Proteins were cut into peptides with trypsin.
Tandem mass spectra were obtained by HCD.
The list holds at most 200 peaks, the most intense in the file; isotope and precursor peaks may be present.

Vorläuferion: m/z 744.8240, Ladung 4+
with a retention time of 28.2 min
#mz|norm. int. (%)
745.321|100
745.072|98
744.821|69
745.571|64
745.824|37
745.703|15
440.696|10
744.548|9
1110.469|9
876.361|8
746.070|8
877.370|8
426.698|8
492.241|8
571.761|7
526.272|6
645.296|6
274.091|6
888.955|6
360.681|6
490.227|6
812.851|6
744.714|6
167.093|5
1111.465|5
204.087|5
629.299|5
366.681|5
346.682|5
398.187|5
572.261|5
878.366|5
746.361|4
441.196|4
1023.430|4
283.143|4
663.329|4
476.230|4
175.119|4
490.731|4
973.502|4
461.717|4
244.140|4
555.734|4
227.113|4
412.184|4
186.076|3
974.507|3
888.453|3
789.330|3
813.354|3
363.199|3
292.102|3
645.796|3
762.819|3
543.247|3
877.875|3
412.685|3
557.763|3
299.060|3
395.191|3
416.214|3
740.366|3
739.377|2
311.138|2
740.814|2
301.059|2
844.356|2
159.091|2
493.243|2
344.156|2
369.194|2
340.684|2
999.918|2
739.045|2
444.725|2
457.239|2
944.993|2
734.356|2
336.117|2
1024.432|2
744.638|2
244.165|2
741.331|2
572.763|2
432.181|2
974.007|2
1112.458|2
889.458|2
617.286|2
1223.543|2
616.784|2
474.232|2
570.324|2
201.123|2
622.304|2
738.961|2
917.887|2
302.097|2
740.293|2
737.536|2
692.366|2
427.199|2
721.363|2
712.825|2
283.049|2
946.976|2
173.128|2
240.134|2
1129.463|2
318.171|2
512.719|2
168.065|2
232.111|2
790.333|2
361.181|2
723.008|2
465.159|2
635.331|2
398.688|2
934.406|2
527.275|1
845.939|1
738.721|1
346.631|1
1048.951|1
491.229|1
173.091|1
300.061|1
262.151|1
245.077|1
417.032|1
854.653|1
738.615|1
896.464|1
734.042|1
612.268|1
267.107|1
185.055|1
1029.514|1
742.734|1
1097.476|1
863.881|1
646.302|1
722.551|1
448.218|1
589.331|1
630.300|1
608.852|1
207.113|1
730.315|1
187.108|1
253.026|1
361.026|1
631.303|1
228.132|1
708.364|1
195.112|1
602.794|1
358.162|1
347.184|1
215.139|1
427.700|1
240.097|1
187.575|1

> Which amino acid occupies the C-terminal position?
Arginine, i.e. R.

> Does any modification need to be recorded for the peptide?
Yes, this peptide has carbamidomethylation on H6, carbamidomethylation on C7 and carbamidomethylation on C19.

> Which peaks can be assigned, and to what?
y1: 175.119
y2: 262.151
y3: 363.199
y4: 492.241
y5: 629.299
y6: 789.330
y7: 876.361
y8: 1023.430
y9: 1110.469
y9^2: 555.734
y10: 1223.543
y13^2: 762.819
y14^2: 844.356
y15^2: 917.887
y17^2: 1048.951
b2: 244.140
b5: 526.272
b6^2: 360.681
b7^2: 440.696
b8^2: 490.227
b9^2: 571.761
b10^2: 645.296
b13^2: 812.851
y4-18: 474.232
b2-17: 227.113
b7-17^2: 432.181
precursor^4: 744.821
int. GDE: 302.097
int. YGD: 336.117
int. DEI: 358.162
int. YGDE: 465.159
b6^2 iso1: 361.181
b7^2 iso1: 441.196
b8^2 iso1: 490.731
b8^2 iso2: 491.229
y4 iso1: 493.243
b5 iso1: 527.275
b9^2 iso1: 572.261
b9^2 iso2: 572.763
y5 iso1: 630.300
b10^2 iso1: 645.796
b10^2 iso2: 646.302
precursor^4 iso1: 745.072
precursor^4 iso2: 745.321
precursor^4 iso3: 745.571
y6 iso1: 790.333
b13^2 iso1: 813.354
y7 iso1: 877.370
y7 iso2: 878.366
y8 iso1: 1024.432
y9 iso1: 1111.465

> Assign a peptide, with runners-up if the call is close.
SRPANH(+57.02)C(+57.02)VYFYGDEISFSC(+57.02)HETSR, probability 85%; or another sequence or form, probability 15%